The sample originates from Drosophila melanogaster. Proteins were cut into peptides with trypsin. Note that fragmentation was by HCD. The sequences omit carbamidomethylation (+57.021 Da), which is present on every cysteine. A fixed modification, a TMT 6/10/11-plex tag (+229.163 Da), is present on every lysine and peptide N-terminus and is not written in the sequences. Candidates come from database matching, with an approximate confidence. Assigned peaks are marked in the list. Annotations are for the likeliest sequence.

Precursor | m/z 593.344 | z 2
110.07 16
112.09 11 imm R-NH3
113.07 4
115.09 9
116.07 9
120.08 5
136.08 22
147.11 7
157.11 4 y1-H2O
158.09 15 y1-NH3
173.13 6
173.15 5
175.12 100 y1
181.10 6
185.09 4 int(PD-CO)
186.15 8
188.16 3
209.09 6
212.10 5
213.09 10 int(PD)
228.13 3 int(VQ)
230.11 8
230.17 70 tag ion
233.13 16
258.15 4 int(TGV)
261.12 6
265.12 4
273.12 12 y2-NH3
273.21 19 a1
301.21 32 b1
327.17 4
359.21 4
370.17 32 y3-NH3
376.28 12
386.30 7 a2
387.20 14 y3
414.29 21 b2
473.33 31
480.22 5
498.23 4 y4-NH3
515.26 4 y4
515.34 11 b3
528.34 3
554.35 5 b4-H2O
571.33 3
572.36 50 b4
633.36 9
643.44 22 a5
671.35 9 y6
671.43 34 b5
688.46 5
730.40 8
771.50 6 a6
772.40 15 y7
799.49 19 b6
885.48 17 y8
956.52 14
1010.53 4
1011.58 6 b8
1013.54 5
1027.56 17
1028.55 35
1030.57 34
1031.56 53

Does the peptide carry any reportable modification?
No modifications to list.

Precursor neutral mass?
1184.673 Da, which is the difference m/z − 1.00728 multiplied by 2.

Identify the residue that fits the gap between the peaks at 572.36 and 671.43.
For a gap of 99.07, the match is valine (V), with residue mass 99.07.

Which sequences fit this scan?
ALTGVQPDR (prob. 99%)